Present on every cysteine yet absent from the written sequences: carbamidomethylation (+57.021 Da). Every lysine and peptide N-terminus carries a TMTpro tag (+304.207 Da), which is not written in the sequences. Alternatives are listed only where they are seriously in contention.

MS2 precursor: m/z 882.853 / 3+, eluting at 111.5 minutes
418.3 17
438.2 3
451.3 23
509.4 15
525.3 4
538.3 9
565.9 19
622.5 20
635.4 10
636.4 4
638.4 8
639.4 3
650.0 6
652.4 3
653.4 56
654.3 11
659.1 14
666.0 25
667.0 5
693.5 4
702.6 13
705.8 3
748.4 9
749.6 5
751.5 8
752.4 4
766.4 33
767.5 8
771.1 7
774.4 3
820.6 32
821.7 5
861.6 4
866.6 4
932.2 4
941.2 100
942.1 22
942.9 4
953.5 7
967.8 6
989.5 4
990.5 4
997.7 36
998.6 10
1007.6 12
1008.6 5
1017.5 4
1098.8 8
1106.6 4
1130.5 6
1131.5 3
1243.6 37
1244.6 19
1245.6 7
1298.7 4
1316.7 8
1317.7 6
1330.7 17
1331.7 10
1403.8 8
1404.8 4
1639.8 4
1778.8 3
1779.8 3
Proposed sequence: IPCVDAGLISPLVQLLN(deam)SK
Probability: 98%
Matched intensity: 83%
Bond coverage: 12 of 18
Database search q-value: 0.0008
Source protein: Rap1 GTPase-GDP dissociation stimulator 1 (RAP1GDS1, P52306)
Location: 83-101
Peaks accounted for: b15(2+) 941.2 | y3 653.4 | b9 1243.6 | b16(2+) 997.7 | y4 766.4 | b13(2+) 820.6 | b10(2+) 666.0 | y1 451.3 | b9(2+) 622.5 | b8(2+) 565.9 | b9 13C 1244.6 | b10 1330.7 | b1 418.3 | b7(2+) 509.4 | y9(2+) 659.1 | y10(2+) 702.6 | y6 1007.6 | y3 13C 654.3 | y3-H2O 635.4 | b10 13C 1331.7 | y2 538.3 | y4-H2O 748.4 | y10 1403.8 | y4 13C 767.5 | b18(2+) 1098.8 | y9 1316.7 | b12(2+) 771.1 | b8 1130.5 | y9 13C 1317.7 | y9-H2O(2+) 650.0 | y6 13C 1008.6 | y4-H2O 13C 749.6 | y10 13C 1404.8 | y5-H2O 861.6 | b15-H2O(2+) 932.2 | y10-H2O(2+) 693.5 | y7 1106.6 | b7 1017.5 | b13 1639.8 | b8 13C 1131.5 | b4 774.4

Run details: The sample comes from Homo sapiens. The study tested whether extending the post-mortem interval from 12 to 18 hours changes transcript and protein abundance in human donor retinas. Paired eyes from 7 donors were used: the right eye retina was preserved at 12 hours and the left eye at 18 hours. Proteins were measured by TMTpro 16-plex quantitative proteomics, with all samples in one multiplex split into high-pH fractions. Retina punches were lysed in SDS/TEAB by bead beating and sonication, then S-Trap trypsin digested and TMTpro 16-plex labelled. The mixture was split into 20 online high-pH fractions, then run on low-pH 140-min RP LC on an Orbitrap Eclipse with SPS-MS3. Sample details: material: retina (macular punch inferior to fovea); mixed in multiplex: post-mortem interval 12 h and 18 h, 7 donors; fraction: high pH fraction 34% acetonitrile. The digestion used trypsin. Spectra were acquired by CID fragmentation; the instrument was Orbitrap Eclipse. Fragment tolerance: 0.5 m/z.